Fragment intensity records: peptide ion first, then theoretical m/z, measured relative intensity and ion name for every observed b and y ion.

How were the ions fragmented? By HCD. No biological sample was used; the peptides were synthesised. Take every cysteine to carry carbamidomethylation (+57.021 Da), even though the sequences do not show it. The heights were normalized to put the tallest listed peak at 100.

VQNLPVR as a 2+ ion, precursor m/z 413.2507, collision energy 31
175.119 [23] y1+
228.134 [39] b2+
242.666 [1] y4++
274.187 [5] y2+
342.177 [10] b3+
363.716 [3] y6++
371.240 [56] y3+
455.261 [1] b4+
484.324 [16] y4+
598.367 [100] y5+
651.382 [5] b6+
726.426 [12] y6+

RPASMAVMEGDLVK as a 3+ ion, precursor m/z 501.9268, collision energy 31
147.113 [29] y1+
206.619 [1] b4++
246.181 [11] y2+
254.161 [1] b2+
272.139 [6] b5++
307.658 [7] b6++
359.265 [10] y3+
396.202 [6] y7++
412.230 [13] b4+
422.712 [1] b8++
474.292 [3] y4+
481.255 [1] y9++
487.233 [4] b9++
531.314 [32] y5+
543.271 [35] b5+
590.291 [1] y11++
614.308 [100] b6+
660.356 [47] y6+
679.334 [1] b13++
713.376 [59] b7+
791.397 [53] y7+
844.417 [7] b8+
890.465 [10] y8+
961.502 [3] y9+
1145.508 [3] b11+
1258.592 [1] b12+

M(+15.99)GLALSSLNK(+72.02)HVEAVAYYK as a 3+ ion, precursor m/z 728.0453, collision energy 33
147.113 [22] y1+
205.064 [56] b2+
310.176 [54] y2+
318.148 [100] b3+
389.185 [24] b4+
473.239 [22] y3+
502.269 [4] b5+
540.280 [3] y9++
544.277 [26] y4+
640.338 [7] y10++
643.345 [8] y5+
670.356 [3] b12++
697.359 [12] y11++
714.382 [8] y6+
770.395 [5] b14++
797.417 [22] y13++
840.933 [43] y14++
843.425 [20] y7+
897.475 [21] y15++
932.994 [37] y16++
942.493 [25] y8+
1079.552 [38] y9+
1279.668 [8] y10+
1393.711 [16] y11+
1593.827 [4] y13+

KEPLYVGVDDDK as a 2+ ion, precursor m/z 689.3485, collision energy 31
147.113 [71] y1+
258.145 [100] b2+
262.140 [51] y2+
355.198 [3] b3+
377.167 [20] y3+
468.282 [2] b4+
492.194 [12] y4+
560.780 [30] y10++
616.296 [25] b11++
625.301 [8] y11++
631.345 [10] b5+
648.284 [57] y6+
730.413 [2] b6+
747.352 [40] y7+
910.415 [60] y8+
1001.530 [1] b9+
1023.499 [7] y9+
1120.552 [90] y10+
1231.584 [16] b11+
1249.595 [17] y11+

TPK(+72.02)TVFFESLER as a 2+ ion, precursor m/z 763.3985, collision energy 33
175.119 [17] y1+
199.108 [6] b2+
304.162 [3] y2+
399.224 [30] b3+
417.246 [2] y3+
500.271 [10] b4+
504.278 [16] y4+
599.340 [2] b5+
633.320 [12] y5+
664.348 [1] y10++
712.875 [33] y11++
746.408 [2] b6+
780.389 [30] y6+
927.457 [71] y7+
1026.526 [52] y8+
1109.551 [4] b9+
1127.573 [100] y9+
1327.689 [37] y10+
1424.742 [3] y11+

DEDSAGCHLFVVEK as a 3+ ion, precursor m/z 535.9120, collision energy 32
147.113 [100] y1+
188.116 [5] y3++
245.077 [84] b2+
276.155 [60] y2+
360.104 [8] b3+
375.224 [33] y3+
436.255 [20] y7++
447.136 [4] b4+
474.292 [23] y4+
544.781 [44] y9++
580.300 [44] y10++
621.361 [17] y5+
623.816 [33] y11++
681.330 [72] y12++
734.445 [17] y6+
871.504 [22] y7+
1031.534 [3] y8+
1088.556 [8] y9+
1159.593 [4] y10+

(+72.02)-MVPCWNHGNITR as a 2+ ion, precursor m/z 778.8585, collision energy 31
175.119 [100] y1+
204.069 [90] b1+
276.167 [17] y2+
303.137 [38] b2+
349.191 [12] y6++
389.251 [13] y3+
400.190 [3] b3+
499.252 [14] y8++
503.294 [10] y4+
560.315 [49] y5+
697.374 [48] y6+
811.417 [53] y7+
997.496 [61] y8+

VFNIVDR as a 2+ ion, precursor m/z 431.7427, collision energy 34
175.119 [100] y1+
247.144 [8] b2+
290.146 [5] y2+
361.187 [4] b3+
389.214 [13] y3+
502.298 [10] y4+
616.341 [37] y5+
763.410 [13] y6+